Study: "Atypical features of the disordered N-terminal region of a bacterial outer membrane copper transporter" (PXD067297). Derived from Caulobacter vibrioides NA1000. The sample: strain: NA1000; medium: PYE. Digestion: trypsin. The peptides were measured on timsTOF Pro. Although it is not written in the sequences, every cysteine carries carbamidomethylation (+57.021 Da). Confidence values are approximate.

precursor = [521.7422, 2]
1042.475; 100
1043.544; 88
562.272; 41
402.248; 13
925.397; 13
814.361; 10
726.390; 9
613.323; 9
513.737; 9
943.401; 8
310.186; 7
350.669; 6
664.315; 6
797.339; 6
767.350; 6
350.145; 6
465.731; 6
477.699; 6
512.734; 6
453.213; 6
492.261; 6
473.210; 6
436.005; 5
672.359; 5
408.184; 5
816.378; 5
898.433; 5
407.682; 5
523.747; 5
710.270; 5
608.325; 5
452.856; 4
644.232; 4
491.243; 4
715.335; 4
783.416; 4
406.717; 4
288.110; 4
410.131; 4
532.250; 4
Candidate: VEDHCGGIR
Assignment confidence: 98%
Mods: only the fixed ones
Elemental formula: C41H67N15O15S
Calculated monoisotopic mass: 1041.4662 Da
Precursor mass error: +3.5 ppm
Cleavages seen: 4 of 8
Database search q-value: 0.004
From protein: NADH-quinone oxidoreductase subunit F (nuoF, A0A0H3C9B9)
Organism: Caulobacter vibrioides
Specificity: one end was not made by the enzyme
Peak annotations: y4 (402.248); y7 2+ (407.682); prec-H2O 2+ (512.734); y5 (562.272); y7-NH3 (797.339); y7 (814.361); y8-H2O (925.397); y8 (943.401); prec (1042.475)